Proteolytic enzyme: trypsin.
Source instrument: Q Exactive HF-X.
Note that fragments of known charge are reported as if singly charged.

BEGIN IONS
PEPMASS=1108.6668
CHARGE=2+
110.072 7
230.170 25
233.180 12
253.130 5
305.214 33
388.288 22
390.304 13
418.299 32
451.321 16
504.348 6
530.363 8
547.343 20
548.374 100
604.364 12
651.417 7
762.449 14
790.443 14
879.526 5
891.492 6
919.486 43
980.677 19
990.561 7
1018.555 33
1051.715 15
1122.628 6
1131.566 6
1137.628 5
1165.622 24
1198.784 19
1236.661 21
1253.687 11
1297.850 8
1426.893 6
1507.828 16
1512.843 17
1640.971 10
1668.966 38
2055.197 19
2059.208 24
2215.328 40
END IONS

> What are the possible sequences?
[TMTpro]-LEGWEVFAK[TMTpro]PK[TMTpro] (secure)

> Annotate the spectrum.
451.321: y1
548.374: y2
980.677: y3
1051.715: y4
1198.784: y5
1297.850: y6
1426.893: y7
418.299: b1
547.343: b2
604.364: b3
790.443: b4
919.486: b5
1018.555: b6
1165.622: b7
1236.661: b8
1668.966: b9
530.363: y2-H2O
390.304: a1
762.449: a4
891.492: a5
990.561: a6
1137.628: a7
1640.971: a9
504.348: internal AK[TMTpro]
651.417: internal FAK[TMTpro]
305.214: whole tag

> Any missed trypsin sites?
No.